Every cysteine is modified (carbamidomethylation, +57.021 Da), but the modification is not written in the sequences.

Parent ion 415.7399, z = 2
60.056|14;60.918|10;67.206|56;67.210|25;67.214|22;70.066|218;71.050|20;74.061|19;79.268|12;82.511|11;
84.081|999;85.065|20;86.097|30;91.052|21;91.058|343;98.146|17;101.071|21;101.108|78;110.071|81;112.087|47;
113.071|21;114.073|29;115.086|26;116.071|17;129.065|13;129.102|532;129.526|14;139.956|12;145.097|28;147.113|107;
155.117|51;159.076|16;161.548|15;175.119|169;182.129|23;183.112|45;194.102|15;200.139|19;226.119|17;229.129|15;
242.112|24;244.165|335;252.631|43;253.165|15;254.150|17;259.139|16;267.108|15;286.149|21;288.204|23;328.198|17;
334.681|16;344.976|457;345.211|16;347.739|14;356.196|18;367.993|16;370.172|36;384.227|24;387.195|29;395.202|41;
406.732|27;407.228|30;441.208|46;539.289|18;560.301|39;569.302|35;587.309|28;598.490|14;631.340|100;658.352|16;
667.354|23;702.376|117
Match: KAAGTGTPK
Assignment confidence: confident, 99%
Modifications: none | Formula: C35H63N11O12 | Intensity explained: 58% | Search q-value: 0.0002 | Stretches of unproven order: T5-G6
Annotation: 147.113 [y1], 244.165 [y2], 345.211 [y3], 560.301 [y6], 631.340 [y7], 702.376 [y8], 200.139 [b2], 328.198 [b4], 587.309 [b7], 129.102 [y1-H2O], 384.227 [y4-H2O], 182.129 [b2-H2O], 183.112 [b2-NH3], 253.165 [b3-H2O], 254.150 [b3-NH3], 569.302 [b7-H2O], 101.108 [a1], 406.732 [precursor-H2O++], 407.228 [precursor-NH3++], 70.066 [P immonium], 74.061 [T immonium], 84.081 [K-NH3 immonium]

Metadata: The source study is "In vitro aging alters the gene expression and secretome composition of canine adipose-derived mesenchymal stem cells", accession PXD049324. The sample originates from Canis lupus familiaris. Conditions of this sample: strain: adipose-derived mesenchymal stem cells; material: secretome (conditioned culture medium); health: healthy donor; medium: serum-free DMEM low glucose, 48 h; extract: TCA/deoxycholate protein precipitation, trypsin digest. Digestion was done with trypsin. Analysis was carried out on Q Exactive Plus.